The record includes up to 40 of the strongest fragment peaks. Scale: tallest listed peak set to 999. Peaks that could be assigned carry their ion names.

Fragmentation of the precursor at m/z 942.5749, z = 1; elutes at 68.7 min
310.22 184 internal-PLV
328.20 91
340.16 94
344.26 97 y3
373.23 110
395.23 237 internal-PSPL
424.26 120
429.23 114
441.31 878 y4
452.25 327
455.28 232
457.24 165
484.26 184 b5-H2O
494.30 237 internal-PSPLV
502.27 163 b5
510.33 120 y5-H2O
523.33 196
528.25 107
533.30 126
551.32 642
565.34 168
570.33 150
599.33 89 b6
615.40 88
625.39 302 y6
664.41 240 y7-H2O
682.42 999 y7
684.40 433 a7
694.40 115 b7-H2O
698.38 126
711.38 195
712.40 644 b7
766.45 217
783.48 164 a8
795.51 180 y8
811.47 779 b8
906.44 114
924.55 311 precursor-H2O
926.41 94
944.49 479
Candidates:
* FLGPSPLVI (99%)
PTMs: none
Chemical formula: C47H75N9O11
Monoisotopic mass: 941.5586 Da
Precursor error: +9.6 ppm
Matched intensity: 62%
Taxon: Homo sapiens
Stretches of unproven order: P4-S5

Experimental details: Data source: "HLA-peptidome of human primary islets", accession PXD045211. Derived from Homo sapiens. Conditions of this sample: material: pancreatic islets; clinical group: non-diabetic donor; treatment: none (untreated); extract: HLA class I-bound peptides (W6/32 immunoprecipitation). These peptides were analyzed without prior protease digestion. The peptides were measured on timsTOF SCP.